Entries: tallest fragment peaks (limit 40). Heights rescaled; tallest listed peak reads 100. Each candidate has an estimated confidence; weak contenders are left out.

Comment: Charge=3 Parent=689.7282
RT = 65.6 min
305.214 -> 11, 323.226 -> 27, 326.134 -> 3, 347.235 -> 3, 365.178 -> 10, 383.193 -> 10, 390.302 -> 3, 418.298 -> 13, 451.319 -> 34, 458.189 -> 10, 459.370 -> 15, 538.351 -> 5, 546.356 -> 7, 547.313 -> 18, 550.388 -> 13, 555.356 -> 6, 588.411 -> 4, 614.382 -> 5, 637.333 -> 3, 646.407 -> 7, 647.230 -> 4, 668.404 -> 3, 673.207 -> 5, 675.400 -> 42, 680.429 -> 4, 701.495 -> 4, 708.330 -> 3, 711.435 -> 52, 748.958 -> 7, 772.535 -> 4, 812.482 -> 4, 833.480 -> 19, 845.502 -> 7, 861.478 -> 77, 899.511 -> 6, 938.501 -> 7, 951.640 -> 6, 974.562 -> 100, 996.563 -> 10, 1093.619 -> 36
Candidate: [+304.2071]-IQEWIPPSTPYK[+304.2071]
Confidence in the match: confident
Competing matches: none close
Modifications: a TMTpro tag on the N-terminus and a TMTpro tag on K12; Elemental formula: C86[13C]14H153N17[15N]4O25; Bond coverage: 11 of 11; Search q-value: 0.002; Organism: Homo sapiens; Order taken from the database: none
Labelled peaks:
ion	m/z
tag ion	305.214
int(PPST)	383.193
a1	390.302
b1	418.298
y1	451.319
b2	546.356
y7^2	547.313
y2	614.382
b3	675.400
y3	711.435
y4	812.482
a4	833.480
b4	861.478
y5	899.511
b5	974.562
y6	996.563
y7	1093.619

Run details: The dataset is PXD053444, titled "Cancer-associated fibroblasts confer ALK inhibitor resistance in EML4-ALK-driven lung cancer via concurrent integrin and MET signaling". The sample was taken from Homo sapiens. Recorded for this sample: run type: fraction series; extract: whole proteome (no phospho-enrichment); tmt channels: vehicle (DMSO) or ALK inhibitor (AL1), monoculture or coculture with fibroblasts, 4 replicates each; fraction: 21. The proteins underwent trypsin digestion. The instrument used was Q Exactive.